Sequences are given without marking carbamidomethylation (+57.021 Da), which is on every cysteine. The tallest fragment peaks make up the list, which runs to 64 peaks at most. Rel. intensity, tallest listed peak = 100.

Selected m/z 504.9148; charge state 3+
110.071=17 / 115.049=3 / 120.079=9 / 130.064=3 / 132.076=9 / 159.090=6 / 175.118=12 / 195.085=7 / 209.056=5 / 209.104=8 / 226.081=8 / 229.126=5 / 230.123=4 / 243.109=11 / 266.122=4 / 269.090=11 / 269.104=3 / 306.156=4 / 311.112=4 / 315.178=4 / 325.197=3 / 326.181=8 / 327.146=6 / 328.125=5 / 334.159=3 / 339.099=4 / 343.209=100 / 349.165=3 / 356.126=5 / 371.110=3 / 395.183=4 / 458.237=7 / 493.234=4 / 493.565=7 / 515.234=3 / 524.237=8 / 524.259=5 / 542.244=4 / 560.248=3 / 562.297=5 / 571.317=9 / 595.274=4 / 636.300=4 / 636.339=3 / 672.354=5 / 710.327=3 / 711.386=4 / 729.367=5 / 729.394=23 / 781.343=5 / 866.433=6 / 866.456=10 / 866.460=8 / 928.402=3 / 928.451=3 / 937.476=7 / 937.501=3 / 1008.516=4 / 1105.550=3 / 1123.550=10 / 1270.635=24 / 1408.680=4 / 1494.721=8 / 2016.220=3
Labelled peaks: y1+ at 175.12, y3+ at 343.21, y4+ at 458.24, y5+ at 571.32, y6+ at 672.35, y7+ at 729.39, y8+ at 866.46, y9+ at 937.48, y10+ at 1123.55, y10++ at 562.30, y11+ at 1270.64, b2+ at 243.11, y2-NH3+ at 229.13, y3-H2O+ at 325.20, y3-NH3+ at 326.18, y7-H2O+ at 711.39, y10-H2O+ at 1105.55, b2-NH3+ at 226.08, int(HG) at 195.09, int(AH) at 209.10, int(AHG) at 266.12, int(FW-CO) at 306.16, int(FW) at 334.16, int(WAH) at 395.18, int(FWAH) at 542.24, H immonium at 110.07, F immonium at 120.08, W immonium at 159.09
Candidate: NQFWAHGTLDPAR
How sure: 99%
Runners-up: n/a
Elemental formula: C68H97N21O19 | Monoisotopic mass: 1511.7270 Da | Error: -2.9 ppm | Intensity explained: 65% | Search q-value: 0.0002 | Observed mass: 1511.723 Da | Residues the ladder does not order: N1-Q2, P11-A12

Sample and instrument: The sample: organism: Mycobacterium bovis BCG; medium: Sauton medium; extract: SDS-PAGE gel band, in-gel trypsin digest. Enzyme used for proteolysis: trypsin. Spectrometer: TripleTOF 5600.